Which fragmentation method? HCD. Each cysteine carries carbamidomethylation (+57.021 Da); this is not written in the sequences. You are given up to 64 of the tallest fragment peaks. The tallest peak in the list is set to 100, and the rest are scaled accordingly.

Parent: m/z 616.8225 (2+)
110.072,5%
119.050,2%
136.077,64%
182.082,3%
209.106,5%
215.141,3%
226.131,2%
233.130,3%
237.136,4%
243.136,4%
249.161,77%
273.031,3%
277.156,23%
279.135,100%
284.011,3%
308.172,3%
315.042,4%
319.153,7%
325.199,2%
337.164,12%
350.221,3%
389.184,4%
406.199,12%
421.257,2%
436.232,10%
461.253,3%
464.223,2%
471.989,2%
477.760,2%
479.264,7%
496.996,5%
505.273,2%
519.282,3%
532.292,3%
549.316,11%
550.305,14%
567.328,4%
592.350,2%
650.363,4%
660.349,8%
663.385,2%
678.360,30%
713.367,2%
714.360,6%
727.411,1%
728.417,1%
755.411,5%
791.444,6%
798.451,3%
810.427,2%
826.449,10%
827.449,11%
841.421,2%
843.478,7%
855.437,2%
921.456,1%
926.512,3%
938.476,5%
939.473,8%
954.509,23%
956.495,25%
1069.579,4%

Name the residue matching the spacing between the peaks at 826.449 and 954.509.
The step is 128.060; glutamine (Q) has residue mass 128.059 and matches it.

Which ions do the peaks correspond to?
y1 +Y = 182.082 | y2 +P = 279.135 | y6 = 714.360 | y7 +I = 827.449 | y8 +E = 956.495 | y9 +L = 1069.579 | b2 +YL = 277.156 | b3 +E = 406.199 | b4 +I = 519.282 | b6 +VH = 755.411 | b7 +A = 826.449 | b8 +Q = 954.509 | b8(2+) = 477.760 | y3-H2O = 389.184 | y7-NH3 = 810.427 | y8-H2O = 938.476 | y8-NH3 = 939.473 | a2 = 249.161 | a7 = 798.451 | a8 = 926.512 | int(HA) = 209.106 | int(LE-CO) = 215.141 | int(VH) = 237.136 | int(LE) = 243.136 | int(VHA) = 308.172 | int(HAQ) = 337.164 | int(IVH) = 350.221 | int(IVHA) = 421.257 | int(VHAQ) = 436.232 | int(EIVH) = 479.264 | immonium H = 110.072 | immonium Y = 136.077

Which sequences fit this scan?
1) YLEIVHAQPY - confident, 99%

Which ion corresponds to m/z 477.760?
mz=477.760; ion=b8(2+); description=the first 8 residues (YLEIVHAQ), charge 2+

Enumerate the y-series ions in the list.
y1, y2, y6, y7, y8 and y9.